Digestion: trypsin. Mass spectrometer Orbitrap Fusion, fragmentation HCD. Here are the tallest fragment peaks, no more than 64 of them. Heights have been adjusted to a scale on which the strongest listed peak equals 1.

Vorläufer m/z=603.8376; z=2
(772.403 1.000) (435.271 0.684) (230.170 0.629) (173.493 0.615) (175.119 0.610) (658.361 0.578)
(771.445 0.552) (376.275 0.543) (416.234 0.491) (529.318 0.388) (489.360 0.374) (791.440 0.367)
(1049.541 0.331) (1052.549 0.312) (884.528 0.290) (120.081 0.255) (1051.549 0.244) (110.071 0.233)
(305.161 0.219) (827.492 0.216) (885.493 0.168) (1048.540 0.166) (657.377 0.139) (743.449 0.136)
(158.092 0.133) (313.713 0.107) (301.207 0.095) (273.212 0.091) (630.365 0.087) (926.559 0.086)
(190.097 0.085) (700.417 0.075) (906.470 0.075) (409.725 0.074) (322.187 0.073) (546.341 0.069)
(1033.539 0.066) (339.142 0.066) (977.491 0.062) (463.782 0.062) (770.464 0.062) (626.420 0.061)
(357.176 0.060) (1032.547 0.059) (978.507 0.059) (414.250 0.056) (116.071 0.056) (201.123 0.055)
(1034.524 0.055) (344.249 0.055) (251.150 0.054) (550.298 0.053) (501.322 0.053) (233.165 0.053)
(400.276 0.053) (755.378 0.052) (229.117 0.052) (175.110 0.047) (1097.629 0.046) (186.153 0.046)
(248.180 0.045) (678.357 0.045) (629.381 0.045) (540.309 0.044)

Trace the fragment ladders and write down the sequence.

The precursor sits at m/z 603.8376 with charge 2+, so the neutral mass is 1205.661 Da.

y ladder, starting at 19.018 for water plus a proton, read from the C-terminus:
y1 175.119: +156.101 = R
y2 322.187: +147.068 = F
y3 435.271: +113.084 = L/I
y4 550.298: +115.027 = D
y5 678.357: +128.059 = Q
y6 791.440: +113.083 = L/I
y7 906.470: +115.030 = D
Gap from the last y ion to MH+: 300.20 = A with the terminal +229.16

b series, read from the N-terminus, beginning at a proton (1.007):
b1 301.207: +300.200 = A with the terminal +229.16
b2 416.234: +115.027 = D
b3 529.318: +113.084 = L/I
b4 657.377: +128.059 = Q
b5 772.403: +115.026 = D
b6 885.493: +113.090 = L/I
b7 1032.547: +147.054 = F
Delta mass, final b ion to full peptide (MH+ minus water): 156.11 = R

The matched peptide is [TMT6plex]-ADLQDLFR, calculated mass 1205.661 Da. The ladders do not distinguish L from I.

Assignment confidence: 0.99
Ions assigned: 772.403 [b5], 435.271 [y3], 230.170 [intact tag], 175.119 [y1], 416.234 [b2], 529.318 [b3], 791.440 [y6], 120.081 [imm. F], 305.161 [y2-NH3], 885.493 [b6], 657.377 [b4], 158.092 [y1-NH3], 301.207 [b1], 273.212 [a1], 906.470 [y7], 322.187 [y2], 357.176 [int DLQ], 1032.547 [b7], 201.123 [int DL-CO], 550.298 [y4], 501.322 [a3], 755.378 [b5-NH3], 229.117 [int DL], 678.357 [y5], 629.381 [a4]
Looks chimeric with: [TMT6plex]-GLEELLVGGSHLK[TMT6plex], 3+, precursor 604.03. Ions: 376.275 [y1], 400.276 [b2], 489.360 [y2], 626.420 [y3], 658.361 [b4], 771.445 [b5], 827.492 [y6], 884.528 [b6], 926.559 [y7]